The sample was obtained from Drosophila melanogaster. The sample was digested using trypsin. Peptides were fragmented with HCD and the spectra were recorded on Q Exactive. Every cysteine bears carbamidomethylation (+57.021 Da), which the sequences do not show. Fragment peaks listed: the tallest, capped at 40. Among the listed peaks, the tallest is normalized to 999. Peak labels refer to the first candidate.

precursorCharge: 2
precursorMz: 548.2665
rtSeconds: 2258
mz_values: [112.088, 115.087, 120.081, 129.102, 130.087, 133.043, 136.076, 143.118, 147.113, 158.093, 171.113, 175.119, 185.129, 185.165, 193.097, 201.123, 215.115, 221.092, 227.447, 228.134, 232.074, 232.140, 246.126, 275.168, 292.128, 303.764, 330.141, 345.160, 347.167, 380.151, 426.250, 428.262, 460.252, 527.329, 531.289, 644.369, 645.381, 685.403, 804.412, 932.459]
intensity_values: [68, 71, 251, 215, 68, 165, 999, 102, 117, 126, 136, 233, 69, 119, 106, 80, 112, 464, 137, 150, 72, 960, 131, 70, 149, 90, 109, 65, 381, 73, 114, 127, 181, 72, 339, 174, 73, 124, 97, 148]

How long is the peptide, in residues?
Residue count: 10.

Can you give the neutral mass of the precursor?
With 1.00728 as the proton mass, (m/z − 1.00728) × 2 = 1094.518 Da.

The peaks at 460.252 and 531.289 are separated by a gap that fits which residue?
A residue mass of 71.037, that of alanine (A), matches the observed gap of 71.037.

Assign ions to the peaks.
112.09 Imm-R-NH3; 133.04 Imm-C(cam); 136.08 Imm-Y; 158.09 y1-NH3; 175.12 y1; 185.13 LA internal; 193.10 a2; 215.12 y2-NH3; 221.09 b2; 232.07 AC internal; 232.14 y2; 292.13 b3; 330.14 y3-NH3; 345.16 ACL internal; 347.17 y3; 460.25 y4; 531.29 y5; 644.37 y6; 932.46 y9

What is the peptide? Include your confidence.
#1 YGACLALN[Deamidated]GR (99%)